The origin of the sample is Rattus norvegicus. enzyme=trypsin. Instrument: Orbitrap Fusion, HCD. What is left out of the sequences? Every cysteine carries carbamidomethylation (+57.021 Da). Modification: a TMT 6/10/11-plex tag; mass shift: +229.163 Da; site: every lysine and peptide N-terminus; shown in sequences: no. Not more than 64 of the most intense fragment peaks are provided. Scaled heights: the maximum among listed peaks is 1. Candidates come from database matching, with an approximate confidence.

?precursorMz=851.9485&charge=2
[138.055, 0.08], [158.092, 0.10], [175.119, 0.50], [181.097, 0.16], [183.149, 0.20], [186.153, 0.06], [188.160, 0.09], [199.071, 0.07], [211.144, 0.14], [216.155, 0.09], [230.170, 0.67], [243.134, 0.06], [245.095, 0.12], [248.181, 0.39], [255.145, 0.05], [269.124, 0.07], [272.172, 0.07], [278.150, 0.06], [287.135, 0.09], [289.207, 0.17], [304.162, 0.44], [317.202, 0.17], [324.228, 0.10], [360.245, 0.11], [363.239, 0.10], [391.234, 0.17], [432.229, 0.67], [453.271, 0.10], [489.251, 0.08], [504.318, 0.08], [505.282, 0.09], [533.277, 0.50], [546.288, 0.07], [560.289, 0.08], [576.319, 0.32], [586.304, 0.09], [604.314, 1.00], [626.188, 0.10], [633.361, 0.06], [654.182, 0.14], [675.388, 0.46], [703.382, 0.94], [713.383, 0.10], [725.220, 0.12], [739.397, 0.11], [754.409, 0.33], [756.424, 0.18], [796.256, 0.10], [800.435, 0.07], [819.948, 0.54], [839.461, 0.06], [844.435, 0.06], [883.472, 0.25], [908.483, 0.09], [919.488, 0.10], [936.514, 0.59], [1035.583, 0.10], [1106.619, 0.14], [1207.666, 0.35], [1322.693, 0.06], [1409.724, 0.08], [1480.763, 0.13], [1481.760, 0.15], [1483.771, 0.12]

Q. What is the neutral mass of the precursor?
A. From (m/z − 1.00728) × 2 we get 1701.882 Da.

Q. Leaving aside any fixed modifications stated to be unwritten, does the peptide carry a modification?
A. Yes: oxidation on M7.

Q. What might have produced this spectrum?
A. SDTAVPM(ox)PLLEER
Probability: 99%

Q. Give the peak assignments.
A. 158.092 is y1-NH3, 175.119 is y1, 183.149 is internal-PL-CO, 211.144 is internal-PL, 230.170 is cleaved tag, 243.134 is internal-LE, 245.095 is internal-PM(ox), 287.135 is y2-NH3, 289.207 is a1, 304.162 is y2, 317.202 is b1, 324.228 is internal-PLL, 432.229 is b2, 453.271 is internal-PLLE, 505.282 is a3, 533.277 is b3, 546.288 is y4, 576.319 is a4, 586.304 is b4-H2O, 604.314 is b4, 675.388 is a5, 703.382 is b5, 739.397 is y6-NH3, 756.424 is y6, 800.435 is b6, 819.948 is precursor-CH4SO 2+, 839.461 is y7-CH4SO, 883.472 is b7-CH4SO, 936.514 is y8-CH4SO, 1035.583 is y9-CH4SO, 1106.619 is y10-CH4SO, 1207.666 is y11-CH4SO, 1322.693 is y12-CH4SO

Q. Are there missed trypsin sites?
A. No, none.

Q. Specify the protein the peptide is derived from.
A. Queuosine 5'-phosphate N-glycosylase/hydrolase (Qng1, A6KAK3), residues 136 to 148.

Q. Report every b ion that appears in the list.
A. b1, b2, b3, b4, b5 and b6.